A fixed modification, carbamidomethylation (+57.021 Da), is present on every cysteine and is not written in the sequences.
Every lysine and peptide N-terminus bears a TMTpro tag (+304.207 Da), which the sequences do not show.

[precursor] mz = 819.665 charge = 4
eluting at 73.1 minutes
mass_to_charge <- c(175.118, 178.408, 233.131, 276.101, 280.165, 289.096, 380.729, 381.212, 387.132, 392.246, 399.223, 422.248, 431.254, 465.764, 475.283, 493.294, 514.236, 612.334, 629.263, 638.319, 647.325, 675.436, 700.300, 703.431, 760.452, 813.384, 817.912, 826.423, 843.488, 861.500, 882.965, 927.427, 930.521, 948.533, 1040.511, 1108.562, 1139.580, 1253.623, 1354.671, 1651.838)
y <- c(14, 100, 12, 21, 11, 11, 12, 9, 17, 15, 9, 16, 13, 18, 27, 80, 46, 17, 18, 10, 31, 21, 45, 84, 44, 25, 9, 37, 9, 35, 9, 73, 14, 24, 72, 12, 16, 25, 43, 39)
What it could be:
1. STPIGTSCQGAM[Oxidation]LPSITNVINLADSHDR (0.99)
Chemical formula: C130[13C]7H228N38[15N]2O48S2 | Calculated monoisotopic mass: 3274.6247 Da | Explained intensity: 78% | Protein's organism: Homo sapiens | Measured neutral mass: 3274.631 Da
Peak annotations:
y1	175.118
internal-GAM[Oxidation]	276.101
internal-CQ	289.096
b1	392.246
internal-PSIT	399.223
b2-18	475.283
b2	493.294
y4	514.236
internal-PSITNV	612.334
y5	629.263
a4	675.436
y6	700.300
b4	703.431
b5	760.452
y7	813.384
y15-17^2	817.912
y15^2	826.423
b6-18	843.488
b6	861.500
y16^2	882.965
y8	927.427
b7-18	930.521
b7	948.533
y9	1040.511
b8	1108.562
y10	1139.580
y11	1253.623
y12	1354.671
y15	1651.838

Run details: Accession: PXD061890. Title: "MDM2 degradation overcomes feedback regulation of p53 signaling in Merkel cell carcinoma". The sample was sourced from Homo sapiens. The protein sample was treated with trypsin for digestion. Instrument: Orbitrap Fusion Lumos, HCD.